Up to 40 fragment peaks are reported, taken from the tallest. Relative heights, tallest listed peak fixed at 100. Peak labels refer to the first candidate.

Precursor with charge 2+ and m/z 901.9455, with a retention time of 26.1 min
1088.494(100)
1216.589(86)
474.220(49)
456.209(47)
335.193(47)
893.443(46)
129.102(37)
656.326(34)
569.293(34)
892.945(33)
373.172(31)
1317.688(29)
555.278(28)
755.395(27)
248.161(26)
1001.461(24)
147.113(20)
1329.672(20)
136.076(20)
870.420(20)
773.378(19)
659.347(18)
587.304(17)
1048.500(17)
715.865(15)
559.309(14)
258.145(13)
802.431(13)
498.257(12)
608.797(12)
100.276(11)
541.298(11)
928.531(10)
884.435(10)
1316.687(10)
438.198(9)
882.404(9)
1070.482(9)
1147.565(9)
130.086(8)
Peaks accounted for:
147.113 → y1+ +K
248.161 → y2+ +T
335.193 → y3+ +S
498.257 → y4+ +Y
555.278 → y5+ +G
656.326 → y6+ +T
755.395 → y7+ +V
870.420 → y8+ +D
1001.461 → y9+ +M
1088.494 → y10+ +S
1216.589 → y11+ +K
608.797 → y11++
1329.672 → y12+ +I
715.865 → y13++ +T
773.378 → y14++ +D
258.145 → b3+ +SGI
373.172 → b4+ +D
474.220 → b5+ +T
587.304 → b6+ +I
802.431 → b8+ +KS
1048.500 → b10+ +MD
1147.565 → b11+ +V
129.102 → y1-H2O+
130.086 → y1-NH3+
1070.482 → y10-H2O+
456.209 → b5-H2O+
569.293 → b6-H2O+
559.309 → a6+
892.945 → p-H2O++
136.076 → Imm-Y
893.443 → p-H2O++ isotope
Proposed peptide: SGIDTIKSMDVTGYSTK (99%)
Modifications: none
Molecular formula: C76H127N19O29S
Calculated mass: 1801.8768 Da
Mass error: -0.2 ppm
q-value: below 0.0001
Protein match: 3-oxoacyl-[acyl-carrier-protein] synthase 2 (Amuc_1327, B2UKM8)
Taxon: Akkermansia muciniphila
Measured neutral mass: 1801.876 Da
Residues the ladder does not order: S1-I3

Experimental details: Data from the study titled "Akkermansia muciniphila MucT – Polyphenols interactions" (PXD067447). The sample analysed here came from Akkermansia muciniphila ATCC BAA-835. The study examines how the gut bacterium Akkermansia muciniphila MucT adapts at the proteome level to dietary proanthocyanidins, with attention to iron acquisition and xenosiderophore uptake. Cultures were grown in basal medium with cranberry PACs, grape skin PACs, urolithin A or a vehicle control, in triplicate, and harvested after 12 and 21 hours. Sample conditions: strain: MucT (ATCC BAA-835); material: cells; medium: basal medium; treatment: vehicle control; time: 21 h. Digestion: trypsin. Instrument = Orbitrap Exploris 480; fragmentation = HCD.